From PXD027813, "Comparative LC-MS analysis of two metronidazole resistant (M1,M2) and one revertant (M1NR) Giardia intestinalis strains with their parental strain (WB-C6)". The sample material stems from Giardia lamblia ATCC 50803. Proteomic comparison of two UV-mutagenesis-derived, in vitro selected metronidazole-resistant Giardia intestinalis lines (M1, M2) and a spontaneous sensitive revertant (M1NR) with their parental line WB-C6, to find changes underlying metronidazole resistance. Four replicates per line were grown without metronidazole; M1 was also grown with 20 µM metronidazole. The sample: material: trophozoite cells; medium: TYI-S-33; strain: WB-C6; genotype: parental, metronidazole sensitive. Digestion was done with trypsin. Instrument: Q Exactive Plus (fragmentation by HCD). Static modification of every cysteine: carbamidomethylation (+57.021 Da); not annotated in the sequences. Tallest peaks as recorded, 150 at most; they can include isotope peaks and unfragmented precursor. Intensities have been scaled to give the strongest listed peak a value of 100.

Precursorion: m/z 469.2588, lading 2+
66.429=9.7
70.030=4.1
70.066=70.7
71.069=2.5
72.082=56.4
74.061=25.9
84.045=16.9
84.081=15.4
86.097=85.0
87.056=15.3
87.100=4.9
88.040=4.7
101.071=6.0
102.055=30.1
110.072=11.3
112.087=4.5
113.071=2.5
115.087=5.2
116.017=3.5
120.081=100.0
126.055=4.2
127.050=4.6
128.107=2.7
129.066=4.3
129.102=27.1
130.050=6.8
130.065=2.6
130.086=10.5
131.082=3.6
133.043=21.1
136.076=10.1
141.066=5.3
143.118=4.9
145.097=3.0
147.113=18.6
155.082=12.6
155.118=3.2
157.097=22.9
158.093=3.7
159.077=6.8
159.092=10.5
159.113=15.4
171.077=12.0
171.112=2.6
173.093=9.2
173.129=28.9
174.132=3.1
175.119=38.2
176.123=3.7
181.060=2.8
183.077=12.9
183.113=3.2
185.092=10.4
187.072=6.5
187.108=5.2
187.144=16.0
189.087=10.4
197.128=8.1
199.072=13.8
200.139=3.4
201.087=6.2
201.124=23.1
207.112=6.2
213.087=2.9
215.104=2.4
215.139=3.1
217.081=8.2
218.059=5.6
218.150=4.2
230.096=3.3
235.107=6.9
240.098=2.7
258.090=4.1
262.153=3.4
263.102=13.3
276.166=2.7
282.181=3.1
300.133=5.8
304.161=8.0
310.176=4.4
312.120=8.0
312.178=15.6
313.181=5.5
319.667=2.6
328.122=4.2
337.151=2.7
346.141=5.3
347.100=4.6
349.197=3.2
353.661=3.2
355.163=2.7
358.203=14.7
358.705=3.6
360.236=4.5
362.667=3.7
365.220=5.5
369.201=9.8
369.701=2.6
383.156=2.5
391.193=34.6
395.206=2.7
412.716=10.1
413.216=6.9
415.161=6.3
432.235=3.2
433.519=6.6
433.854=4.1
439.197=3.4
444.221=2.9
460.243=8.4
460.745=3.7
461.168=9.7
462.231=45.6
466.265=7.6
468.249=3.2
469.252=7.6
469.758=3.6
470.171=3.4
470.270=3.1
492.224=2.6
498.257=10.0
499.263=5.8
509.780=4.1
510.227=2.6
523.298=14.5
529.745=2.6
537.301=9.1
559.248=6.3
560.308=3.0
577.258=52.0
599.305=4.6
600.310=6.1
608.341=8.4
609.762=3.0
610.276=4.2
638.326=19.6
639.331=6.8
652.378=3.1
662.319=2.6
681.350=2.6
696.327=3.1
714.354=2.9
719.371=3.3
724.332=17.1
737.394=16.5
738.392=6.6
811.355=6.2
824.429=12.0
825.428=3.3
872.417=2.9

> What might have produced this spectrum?
1. LSVDYGRK - 99%

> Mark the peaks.
147.113 [y1]; 360.236 [y3]; 523.298 [y4]; 262.153 [y4^2+]; 638.326 [y5]; 319.667 [y5^2+]; 737.394 [y6]; 369.201 [y6^2+]; 824.429 [y7]; 412.716 [y7^2+]; 201.124 [b2]; 129.102 [y1-H2O]; 130.086 [y1-NH3]; 183.113 [b2-H2O]; 282.181 [b3-H2O]; 173.129 [a2]; 492.224 [internal DYGR]; 72.082 [imm(V)]; 84.081 [imm(K-NH3)]; 86.097 [imm(L/I)]; 88.040 [imm(D)]; 112.087 [imm(R-NH3)]; 136.076 [imm(Y)]; 87.100 [imm(L/I) 13C]; 174.132 [a2 13C]; 369.701 [y6^2+ 13C]; 413.216 [y7^2+ 13C]; 639.331 [y5 13C]; 738.392 [y6 13C]; 825.428 [y7 13C]

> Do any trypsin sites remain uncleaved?
1; cleavage was missed after R7.

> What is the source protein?
Tubulin alpha chain (GL50803_00103676, A8BPC0, Giardia intestinalis), residues 157 to 164.